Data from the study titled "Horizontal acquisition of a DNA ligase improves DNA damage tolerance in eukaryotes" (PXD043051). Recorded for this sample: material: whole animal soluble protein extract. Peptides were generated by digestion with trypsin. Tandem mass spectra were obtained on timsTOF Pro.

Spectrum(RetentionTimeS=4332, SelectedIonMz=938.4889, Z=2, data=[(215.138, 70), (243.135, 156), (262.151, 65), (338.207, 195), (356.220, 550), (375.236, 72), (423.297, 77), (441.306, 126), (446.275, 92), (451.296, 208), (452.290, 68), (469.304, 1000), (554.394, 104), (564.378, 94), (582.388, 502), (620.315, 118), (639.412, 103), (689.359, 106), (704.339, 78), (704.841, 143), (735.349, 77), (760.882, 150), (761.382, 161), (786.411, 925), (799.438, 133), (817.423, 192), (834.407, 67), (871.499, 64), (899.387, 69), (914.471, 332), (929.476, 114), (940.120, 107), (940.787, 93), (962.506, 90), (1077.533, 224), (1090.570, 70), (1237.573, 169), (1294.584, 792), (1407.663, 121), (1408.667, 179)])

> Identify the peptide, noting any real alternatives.
EILLIGC[+57.0215]YQPNEALSR
Reliability: secure, 99%
Lower-ranked matches: n/a

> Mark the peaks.
a2 215.138; b2 243.135; y2 262.151; b3-H2O 338.207; b3 356.220; y3 375.236; a4 441.306; y4 446.275; b4-H2O 451.296; b4 469.304; a5 554.394; b5-H2O 564.378; b5 582.388; b6 639.412; y6 689.359; y12^2+ 704.339; y13^2+ 760.882; y13^2+ isotope 761.382; y7 786.411; b7 799.438; y14^2+ 817.423; y8 914.471; prec-H2O^2+ 929.476; b8 962.506; y9 1077.533; b9 1090.570; y10 1237.573; y11 1294.584; y12 1407.663; y12 isotope 1408.667